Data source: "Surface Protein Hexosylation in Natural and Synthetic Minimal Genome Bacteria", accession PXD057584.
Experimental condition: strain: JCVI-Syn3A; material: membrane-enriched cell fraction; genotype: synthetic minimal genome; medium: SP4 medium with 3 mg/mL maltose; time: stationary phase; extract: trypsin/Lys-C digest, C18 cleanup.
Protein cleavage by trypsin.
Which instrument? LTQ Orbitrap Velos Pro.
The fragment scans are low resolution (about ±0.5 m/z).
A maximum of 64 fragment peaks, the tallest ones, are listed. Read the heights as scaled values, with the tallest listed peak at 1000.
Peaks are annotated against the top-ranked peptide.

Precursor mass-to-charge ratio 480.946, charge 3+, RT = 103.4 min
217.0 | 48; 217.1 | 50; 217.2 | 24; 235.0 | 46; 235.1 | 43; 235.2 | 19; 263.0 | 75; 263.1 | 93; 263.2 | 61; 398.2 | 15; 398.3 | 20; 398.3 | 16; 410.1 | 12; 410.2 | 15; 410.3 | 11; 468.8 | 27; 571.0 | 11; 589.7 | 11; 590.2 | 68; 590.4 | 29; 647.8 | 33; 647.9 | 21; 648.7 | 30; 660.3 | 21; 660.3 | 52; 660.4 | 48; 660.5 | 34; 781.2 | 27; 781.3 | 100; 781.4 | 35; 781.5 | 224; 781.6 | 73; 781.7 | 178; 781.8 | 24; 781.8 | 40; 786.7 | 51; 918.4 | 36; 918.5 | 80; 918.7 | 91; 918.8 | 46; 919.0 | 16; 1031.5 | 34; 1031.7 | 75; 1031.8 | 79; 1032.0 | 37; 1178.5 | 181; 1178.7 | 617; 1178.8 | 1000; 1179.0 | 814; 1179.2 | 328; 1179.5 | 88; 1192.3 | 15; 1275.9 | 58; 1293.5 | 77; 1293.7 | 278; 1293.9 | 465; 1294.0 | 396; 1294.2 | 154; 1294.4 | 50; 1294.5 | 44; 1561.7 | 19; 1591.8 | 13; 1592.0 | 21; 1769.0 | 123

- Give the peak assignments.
  1178.8 -> y10 | 1293.9 -> y11 | 781.5 -> y7 | 263.1 -> b2 | 918.7 -> y8 | 1031.8 -> y9 | 590.2 -> y10^2+ | 1275.9 -> y11-H2O | 660.3 -> b5 | 235.1 -> a2 | 410.2 -> b3

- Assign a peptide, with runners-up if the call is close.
  FDFLHPPITLLK
Match confidence: fairly confident, 95%
Competing matches: nothing close

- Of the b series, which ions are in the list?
  b2, b3 and b5.

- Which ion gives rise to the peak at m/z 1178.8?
  The peak at m/z 1178.8 is assigned to y10, which represents the last 10 residues (FLHPPITLLK), charge 1+.

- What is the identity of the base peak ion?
  That's y10 at m/z 1178.8, in other words the last 10 residues (FLHPPITLLK), charge 1+.